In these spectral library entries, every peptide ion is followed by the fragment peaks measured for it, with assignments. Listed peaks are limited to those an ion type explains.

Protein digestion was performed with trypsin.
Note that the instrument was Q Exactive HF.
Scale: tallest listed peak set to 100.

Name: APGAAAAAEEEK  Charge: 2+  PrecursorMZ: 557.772
m_z:130.087; y:7; label:y(1)-NH3 / m_z:141.102; y:36; label:a(2) / m_z:147.113; y:14; label:y(1) / m_z:155.082; y:32; label:internal-PG /
m_z:169.097; y:13; label:b(2) / m_z:226.119; y:61; label:b(3) / m_z:258.145; y:13; label:y(2)-H2O / m_z:269.161; y:22; label:a(4) /
m_z:276.156; y:13; label:y(2) / m_z:297.156; y:37; label:b(4) / m_z:368.193; y:18; label:b(5) / m_z:387.188; y:11; label:y(3)-H2O /
m_z:405.198; y:7; label:y(3) / m_z:439.231; y:3; label:b(6) / m_z:522.255; y:18; label:y(11)^2+ / m_z:534.242; y:3; label:y(4) /
m_z:605.279; y:21; label:y(5) / m_z:676.316; y:44; label:y(6) / m_z:747.353; y:63; label:y(7) / m_z:818.390; y:67; label:y(8) /
m_z:889.432; y:11; label:y(9) / m_z:946.449; y:100; label:y(10)
Chance of being right: 99%